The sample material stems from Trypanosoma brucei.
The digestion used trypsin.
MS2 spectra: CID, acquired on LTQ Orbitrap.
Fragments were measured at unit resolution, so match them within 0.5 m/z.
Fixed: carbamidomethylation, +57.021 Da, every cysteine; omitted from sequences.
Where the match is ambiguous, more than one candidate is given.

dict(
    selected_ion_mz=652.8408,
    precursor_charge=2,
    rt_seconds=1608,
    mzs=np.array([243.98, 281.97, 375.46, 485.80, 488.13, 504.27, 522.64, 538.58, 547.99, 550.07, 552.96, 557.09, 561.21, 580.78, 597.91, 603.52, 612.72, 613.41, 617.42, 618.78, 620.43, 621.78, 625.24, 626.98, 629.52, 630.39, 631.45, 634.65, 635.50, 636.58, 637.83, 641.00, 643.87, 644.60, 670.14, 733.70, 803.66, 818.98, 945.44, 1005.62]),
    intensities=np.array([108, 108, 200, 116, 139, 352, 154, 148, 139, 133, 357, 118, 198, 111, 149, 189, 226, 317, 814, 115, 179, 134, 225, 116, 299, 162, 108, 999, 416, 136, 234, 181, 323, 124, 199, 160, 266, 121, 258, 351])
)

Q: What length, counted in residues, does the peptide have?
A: Number of residues: 12.

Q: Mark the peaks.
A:
m/z 375.46: y3
m/z 504.27: y4
m/z 552.96: y10 2+
m/z 617.42: y5
m/z 643.87: parent-H2O 2+
m/z 803.66: y7
m/z 1005.62: y9

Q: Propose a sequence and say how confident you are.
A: EAVSDSVIETVR
Estimated confidence: 0.99
Could also be: none close

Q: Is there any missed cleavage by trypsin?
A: There are none.

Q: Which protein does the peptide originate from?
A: Eukaryotic translation initiation factor 3 subunit 8, putative (Tb10.6k15.2220, Q38AD5), residues 364 to 375.

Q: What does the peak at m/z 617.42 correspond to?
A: You are looking at y5 at m/z 617.42, which corresponds to the last 5 residues (IETVR), charge 1+.